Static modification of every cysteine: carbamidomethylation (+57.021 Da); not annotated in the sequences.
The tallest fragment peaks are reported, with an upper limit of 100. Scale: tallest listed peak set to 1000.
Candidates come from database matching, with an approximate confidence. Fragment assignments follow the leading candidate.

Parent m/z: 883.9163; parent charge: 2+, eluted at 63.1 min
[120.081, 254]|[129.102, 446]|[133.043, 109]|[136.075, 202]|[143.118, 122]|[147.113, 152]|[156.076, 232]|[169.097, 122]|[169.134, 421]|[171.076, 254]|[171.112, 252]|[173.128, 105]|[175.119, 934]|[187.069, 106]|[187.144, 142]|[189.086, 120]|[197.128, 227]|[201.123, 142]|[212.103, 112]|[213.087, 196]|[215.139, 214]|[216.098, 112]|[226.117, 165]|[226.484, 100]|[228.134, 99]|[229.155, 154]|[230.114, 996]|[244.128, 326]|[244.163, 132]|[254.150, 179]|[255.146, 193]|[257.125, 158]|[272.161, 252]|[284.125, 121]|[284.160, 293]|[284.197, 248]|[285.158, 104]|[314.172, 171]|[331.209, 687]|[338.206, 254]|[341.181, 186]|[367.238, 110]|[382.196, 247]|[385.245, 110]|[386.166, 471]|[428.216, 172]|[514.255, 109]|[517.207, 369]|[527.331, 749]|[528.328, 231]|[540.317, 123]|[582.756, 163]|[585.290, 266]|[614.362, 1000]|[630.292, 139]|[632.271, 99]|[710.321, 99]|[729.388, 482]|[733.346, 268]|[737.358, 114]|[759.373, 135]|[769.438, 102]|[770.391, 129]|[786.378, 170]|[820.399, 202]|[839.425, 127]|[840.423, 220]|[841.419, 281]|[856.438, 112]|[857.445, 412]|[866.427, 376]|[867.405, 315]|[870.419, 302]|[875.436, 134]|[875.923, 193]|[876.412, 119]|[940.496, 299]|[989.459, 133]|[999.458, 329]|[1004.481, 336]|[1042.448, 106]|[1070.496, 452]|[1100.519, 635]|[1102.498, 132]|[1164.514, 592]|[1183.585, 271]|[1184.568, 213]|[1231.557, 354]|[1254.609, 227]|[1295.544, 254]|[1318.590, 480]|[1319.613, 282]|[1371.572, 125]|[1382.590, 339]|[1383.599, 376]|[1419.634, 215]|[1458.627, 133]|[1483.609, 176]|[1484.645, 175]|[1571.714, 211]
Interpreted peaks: 175.119 -> y1; 331.209 -> y3; 527.331 -> y5; 614.362 -> y6; 729.388 -> y7; 857.445 -> y8; 1004.481 -> y9; 1164.514 -> y10; 582.756 -> y10++; 1295.544 -> y11; 1382.590 -> y12; 171.112 -> b2; 284.197 -> b3; 385.245 -> b4; 840.423 -> y8-NH3; 1100.519 -> y10-CH4SO; 1231.557 -> y11-CH4SO; 1318.590 -> y12-CH4SO; 1419.634 -> y13-CH4SO; 367.238 -> b4-H2O; 143.118 -> a2; 254.150 -> internal PVG; 272.161 -> internal GLT; 284.160 -> internal SPV; 341.181 -> internal SPVG; 133.043 -> C(cam) immonium; 1383.599 -> y12 iso1
Interpretation: LGLTSMCM(ox)QDSPVGVR, probability 99%
Mods: oxidation on M8
Error: +1.1 ppm
Cleavages seen: 12 of 15
Observed mass: 1765.818 Da
Residues the ladder does not order: L1-G2, P12-V13, G14-V15

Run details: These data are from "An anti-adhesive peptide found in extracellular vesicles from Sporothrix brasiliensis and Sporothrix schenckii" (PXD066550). The sample is from Sporothrix sp. Proteins were subjected to digestion with trypsin. Measured on Orbitrap Exploris 480 (HCD).